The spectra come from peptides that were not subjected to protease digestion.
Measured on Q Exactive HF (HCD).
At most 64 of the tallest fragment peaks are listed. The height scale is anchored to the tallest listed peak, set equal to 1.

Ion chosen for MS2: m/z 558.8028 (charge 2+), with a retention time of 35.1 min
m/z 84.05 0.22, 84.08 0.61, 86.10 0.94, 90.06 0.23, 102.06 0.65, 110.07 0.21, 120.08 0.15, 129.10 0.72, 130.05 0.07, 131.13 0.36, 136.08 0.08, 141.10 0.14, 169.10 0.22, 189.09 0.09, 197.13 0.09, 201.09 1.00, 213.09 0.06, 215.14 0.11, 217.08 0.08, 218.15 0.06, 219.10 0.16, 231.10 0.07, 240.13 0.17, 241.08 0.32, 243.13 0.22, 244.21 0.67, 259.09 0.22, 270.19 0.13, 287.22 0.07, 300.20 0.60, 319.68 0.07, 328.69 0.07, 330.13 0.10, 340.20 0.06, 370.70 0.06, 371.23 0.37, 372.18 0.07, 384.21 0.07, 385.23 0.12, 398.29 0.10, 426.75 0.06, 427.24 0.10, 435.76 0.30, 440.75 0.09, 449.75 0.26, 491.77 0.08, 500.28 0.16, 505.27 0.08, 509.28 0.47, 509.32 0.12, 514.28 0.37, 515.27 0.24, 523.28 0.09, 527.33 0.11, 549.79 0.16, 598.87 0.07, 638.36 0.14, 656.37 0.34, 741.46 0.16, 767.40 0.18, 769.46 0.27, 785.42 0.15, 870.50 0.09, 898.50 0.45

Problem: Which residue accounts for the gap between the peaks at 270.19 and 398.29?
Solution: The spacing of 128.10 matches lysine (K), whose residue mass is 128.09.

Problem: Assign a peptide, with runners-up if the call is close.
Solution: RLKEELEEA [high, 99%]

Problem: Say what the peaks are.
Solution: y2-H2O at 201.09, imm L/I at 86.10, imm E at 102.06, imm K-NH3 at 84.08, b7 at 898.50, b8++ at 514.28, b5 at 656.37, b6 at 769.46, b7++ at 449.75, y1 at 90.06, imm E-H2O at 84.05, precursor-H2O++ at 549.79, y2 at 219.10, a6 at 741.46, b5-H2O at 638.36, b2 at 270.19, b6++ at 385.23, b4-H2O at 509.32, b4 at 527.33, y3-H2O at 330.13, b3 at 398.29, a7 at 870.50, b7-H2O++ at 440.75, b8-H2O++ at 505.27, b5++ at 328.69, int(EEL) at 372.18, b5-H2O++ at 319.68

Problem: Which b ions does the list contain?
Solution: b2, b3, b4, b5, b6, b7 and b8.